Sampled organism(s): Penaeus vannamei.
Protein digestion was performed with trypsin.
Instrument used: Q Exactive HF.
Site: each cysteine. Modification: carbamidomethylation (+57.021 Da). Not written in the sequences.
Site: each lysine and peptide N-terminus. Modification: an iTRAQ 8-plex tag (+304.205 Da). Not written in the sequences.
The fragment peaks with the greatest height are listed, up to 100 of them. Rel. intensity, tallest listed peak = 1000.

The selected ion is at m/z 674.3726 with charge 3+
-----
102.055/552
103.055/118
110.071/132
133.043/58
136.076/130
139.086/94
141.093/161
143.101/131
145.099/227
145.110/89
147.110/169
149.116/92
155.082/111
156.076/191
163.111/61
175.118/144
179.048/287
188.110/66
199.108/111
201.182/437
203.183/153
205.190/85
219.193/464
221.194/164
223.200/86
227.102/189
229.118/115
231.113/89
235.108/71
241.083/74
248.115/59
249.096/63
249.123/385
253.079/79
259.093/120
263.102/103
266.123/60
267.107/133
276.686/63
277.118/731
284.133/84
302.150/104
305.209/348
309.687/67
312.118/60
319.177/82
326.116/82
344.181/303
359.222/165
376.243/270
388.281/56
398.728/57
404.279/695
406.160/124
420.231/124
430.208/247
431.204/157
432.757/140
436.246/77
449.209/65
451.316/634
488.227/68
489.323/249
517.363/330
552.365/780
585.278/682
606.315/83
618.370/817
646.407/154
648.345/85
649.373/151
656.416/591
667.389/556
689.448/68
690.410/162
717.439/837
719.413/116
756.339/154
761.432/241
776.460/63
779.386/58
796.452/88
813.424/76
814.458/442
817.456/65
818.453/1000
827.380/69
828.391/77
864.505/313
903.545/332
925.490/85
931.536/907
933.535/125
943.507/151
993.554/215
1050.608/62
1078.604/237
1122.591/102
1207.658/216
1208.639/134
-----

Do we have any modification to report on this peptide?
No modifications to list.

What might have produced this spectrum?
VLEDGLFEFDTK
Estimated confidence: very strong

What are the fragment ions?
451.316 -> y1; 552.365 -> y2; 276.686 -> y2++; 667.389 -> y3; 814.458 -> y4; 943.507 -> y5; 404.279 -> b1; 517.363 -> b2; 646.407 -> b3; 761.432 -> b4; 818.453 -> b5; 931.536 -> b6; 1078.604 -> b7; 1207.658 -> b8; 649.373 -> y3-H2O; 796.452 -> y4-H2O; 398.728 -> y4-H2O++; 925.490 -> y5-H2O; 903.545 -> a6; 1050.608 -> a7; 102.055 -> immonium E

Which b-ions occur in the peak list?
b1, b2, b3, b4, b5, b6, b7 and b8.

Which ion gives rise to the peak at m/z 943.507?
The m/z 943.507 peak is y5, meaning the last 5 residues (EFDTK), charge 1+.

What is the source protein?
Winged helix-turn-helix domain-containing protein (C7M84_022791, A0A3R7QYX2), residues 249 to 260.

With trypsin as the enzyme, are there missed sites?
No site was missed.